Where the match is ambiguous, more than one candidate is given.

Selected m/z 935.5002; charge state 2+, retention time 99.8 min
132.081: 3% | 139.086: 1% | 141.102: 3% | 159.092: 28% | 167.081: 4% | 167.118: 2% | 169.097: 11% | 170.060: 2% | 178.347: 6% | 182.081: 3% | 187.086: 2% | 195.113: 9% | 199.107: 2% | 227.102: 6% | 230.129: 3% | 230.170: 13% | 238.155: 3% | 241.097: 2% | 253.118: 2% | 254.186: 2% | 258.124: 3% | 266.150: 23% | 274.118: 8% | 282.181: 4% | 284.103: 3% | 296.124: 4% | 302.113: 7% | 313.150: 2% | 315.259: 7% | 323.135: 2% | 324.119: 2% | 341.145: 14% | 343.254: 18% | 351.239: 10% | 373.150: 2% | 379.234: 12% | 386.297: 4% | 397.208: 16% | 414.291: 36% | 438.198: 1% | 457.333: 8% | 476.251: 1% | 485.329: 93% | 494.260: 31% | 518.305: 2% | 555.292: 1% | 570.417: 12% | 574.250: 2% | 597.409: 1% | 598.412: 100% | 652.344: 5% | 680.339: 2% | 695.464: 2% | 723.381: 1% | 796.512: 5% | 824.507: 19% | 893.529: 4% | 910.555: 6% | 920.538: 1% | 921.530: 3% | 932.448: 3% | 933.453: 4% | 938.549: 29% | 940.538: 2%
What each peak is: 182.081 -> y1 | 253.118 -> y2 | 932.448 -> y8 | 343.254 -> b1 | 414.291 -> b2 | 485.329 -> b3 | 598.412 -> b4 | 695.464 -> b5 | 824.507 -> b6 | 938.549 -> b7 | 920.538 -> b7-H2O | 921.530 -> b7-NH3 | 315.259 -> a1 | 386.297 -> a2 | 457.333 -> a3 | 570.417 -> a4 | 796.512 -> a6 | 910.555 -> a7 | 141.102 -> internal PA-CO | 167.118 -> internal PP-CO | 169.097 -> internal PA | 195.113 -> internal PP | 199.107 -> internal PE-CO | 227.102 -> internal PE | 230.129 -> internal WA-CO | 258.124 -> internal WA | 266.150 -> internal PPA | 274.118 -> internal DW-CO | 282.181 -> internal ALP | 302.113 -> internal DW | 323.135 -> internal PEN-H2O | 341.145 -> internal PEN | 373.150 -> internal DWA | 379.234 -> internal PPAI | 397.208 -> internal PAID | 438.198 -> internal PENP | 494.260 -> internal PPAID | 680.339 -> internal PPAIDW | 159.092 -> Imm-W | 230.170 -> tag ion | 933.453 -> y8 13C
Peptide candidates:
1. (tmt)-LAALPENPPAIDWAY - almost certain
Precursor error: -0.9 ppm; Intensity explained: 89%; Backbone bonds with an ion: 9 of 14; Protein: ATP synthase peripheral stalk subunit d, mitochondrial (ATP5PD, O75947); Position in protein: 42-56; Measured neutral mass: 1868.986 Da; Cleavage: one end was not made by the enzyme; Stretches of unproven order: P8-W13

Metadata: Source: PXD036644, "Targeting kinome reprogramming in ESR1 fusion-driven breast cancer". Organisms in this study: Homo sapiens and Mus musculus. The sample: material: patient-derived xenograft tumor; clinical group: ER-positive breast cancer; fraction: 04. Proteins were digested with trypsin. Fragmentation: HCD; instrument: LTQ Orbitrap.